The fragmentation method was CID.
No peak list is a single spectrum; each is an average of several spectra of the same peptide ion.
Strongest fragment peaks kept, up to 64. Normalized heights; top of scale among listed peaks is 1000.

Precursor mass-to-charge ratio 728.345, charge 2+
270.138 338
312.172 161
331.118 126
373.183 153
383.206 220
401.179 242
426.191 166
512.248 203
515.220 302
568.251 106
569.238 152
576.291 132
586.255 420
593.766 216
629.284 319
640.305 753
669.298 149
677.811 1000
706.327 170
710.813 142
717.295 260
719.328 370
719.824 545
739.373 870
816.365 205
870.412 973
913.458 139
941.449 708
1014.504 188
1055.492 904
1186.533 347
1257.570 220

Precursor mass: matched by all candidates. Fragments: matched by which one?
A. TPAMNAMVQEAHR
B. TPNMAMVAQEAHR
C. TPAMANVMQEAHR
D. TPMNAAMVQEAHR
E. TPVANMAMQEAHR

A.

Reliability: confident, 99%
Ions assigned:
y(2)	312.17
y(3)	383.21
y(4)	512.25
y(5)	640.31
y(6)	739.37
y(7)	870.41
y(8)	941.45
y(9)	1055.49
y(10)	1186.53
y(10)++	593.77
y(11)	1257.57
y(11)++	629.28
y(12)++	677.81
b(3)	270.14
b(4)	401.18
b(5)	515.22
b(6)	586.26
b(7)	717.30
b(8)	816.37
y(12)-NH3++	669.30
b(6)-H2O	568.25
a(4)	373.18
prec-H2O++	719.33
prec-NH3++	719.82